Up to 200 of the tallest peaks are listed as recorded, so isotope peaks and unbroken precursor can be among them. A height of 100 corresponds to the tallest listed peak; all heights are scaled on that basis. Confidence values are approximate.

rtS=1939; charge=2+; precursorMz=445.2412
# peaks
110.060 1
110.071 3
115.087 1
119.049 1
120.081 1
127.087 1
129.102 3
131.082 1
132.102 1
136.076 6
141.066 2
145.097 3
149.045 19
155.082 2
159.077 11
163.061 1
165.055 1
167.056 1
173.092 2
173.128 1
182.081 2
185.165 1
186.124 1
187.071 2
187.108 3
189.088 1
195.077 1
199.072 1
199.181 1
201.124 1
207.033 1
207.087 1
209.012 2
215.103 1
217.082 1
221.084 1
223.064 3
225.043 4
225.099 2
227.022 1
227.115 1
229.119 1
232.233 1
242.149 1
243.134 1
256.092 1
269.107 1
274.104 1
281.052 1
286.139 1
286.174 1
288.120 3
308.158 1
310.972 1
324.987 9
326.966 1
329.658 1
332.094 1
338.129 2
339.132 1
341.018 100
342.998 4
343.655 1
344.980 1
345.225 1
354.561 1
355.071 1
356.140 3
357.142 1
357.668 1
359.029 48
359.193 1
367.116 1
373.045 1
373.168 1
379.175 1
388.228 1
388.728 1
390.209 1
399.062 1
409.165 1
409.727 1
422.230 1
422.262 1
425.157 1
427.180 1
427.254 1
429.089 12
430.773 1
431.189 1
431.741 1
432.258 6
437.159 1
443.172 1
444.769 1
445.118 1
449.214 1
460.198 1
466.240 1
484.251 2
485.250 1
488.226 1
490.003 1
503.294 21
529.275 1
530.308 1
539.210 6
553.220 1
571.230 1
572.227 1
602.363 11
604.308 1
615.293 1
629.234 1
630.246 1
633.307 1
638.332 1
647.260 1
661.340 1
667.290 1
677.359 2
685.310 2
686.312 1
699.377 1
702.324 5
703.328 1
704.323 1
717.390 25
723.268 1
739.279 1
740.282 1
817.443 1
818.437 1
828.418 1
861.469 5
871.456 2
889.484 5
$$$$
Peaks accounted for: 132.102 (y1 +L), 345.225 (y3 +RG), 432.258 (y4 +S), 503.294 (y5 +A), 602.363 (y6 +V), 717.390 (y7 +D), 409.727 (y8(2+) +T), 173.092 (b2 +AT), 288.120 (b3 +D), 699.377 (y7-H2O), 155.082 (b2-H2O), 145.097 (a2), 286.139 (internal DVA)
Sequence: ATDVASRGL
How sure: 99%
Monoisotopic mass: 888.4665 Da | Matched intensity: 19% | Cleavages seen: 7 of 8 | Observed mass: 888.468 Da | Order taken from the database: R7-G8

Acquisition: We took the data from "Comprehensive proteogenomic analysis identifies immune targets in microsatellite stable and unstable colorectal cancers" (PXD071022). The sample was prepared from Homo sapiens. Sample details: material: primary tumor tissue (colon); clinical group: colorectal adenocarcinoma; extract: HLA class I peptides (W6/32 immunoprecipitation). Digestion: none; peptides measured without protease treatment. Mass spectrometer: Orbitrap Ascend.